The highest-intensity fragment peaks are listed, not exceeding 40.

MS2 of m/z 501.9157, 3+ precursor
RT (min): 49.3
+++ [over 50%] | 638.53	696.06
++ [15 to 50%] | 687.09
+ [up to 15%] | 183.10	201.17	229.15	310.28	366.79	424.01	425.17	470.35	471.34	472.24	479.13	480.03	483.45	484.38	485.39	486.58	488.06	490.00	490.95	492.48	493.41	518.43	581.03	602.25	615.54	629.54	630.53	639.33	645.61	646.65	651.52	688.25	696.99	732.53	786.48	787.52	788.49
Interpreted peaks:
229.15 → b_2
310.28 → y_2
366.79 → y_6^2
488.06 → y_8^2
518.43 → y_4
581.03 → y_10^2
638.53 → y_11^2
687.09 → y_12-H2O^2
696.06 → y_12^2
732.53 → y_6
Candidates:
  IDN(deam)GEIETIAHYK, probability 0.95
Calculated mass: 1502.7253 Da
Precursor error: -0.0 ppm
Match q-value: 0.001
Neutral mass: 1502.725 Da
Residues the ladder does not order: G4-E5, I6-E7, T8-I9, A10-H11, Y12-K13

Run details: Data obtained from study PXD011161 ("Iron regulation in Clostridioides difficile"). The sample was prepared from Clostridioides difficile 050-P50-2011. Recorded for this sample: material: cells (cytoplasmic proteome); genotype: wild type; treatment: high iron; dose: 15 µM iron; time: exponential growth phase; medium: Clostridium difficile minimal medium (CDMM). Digestion: trypsin. Acquired on LTQ Orbitrap Elite with CID. MS2 resolution: low (0.5 m/z tolerance).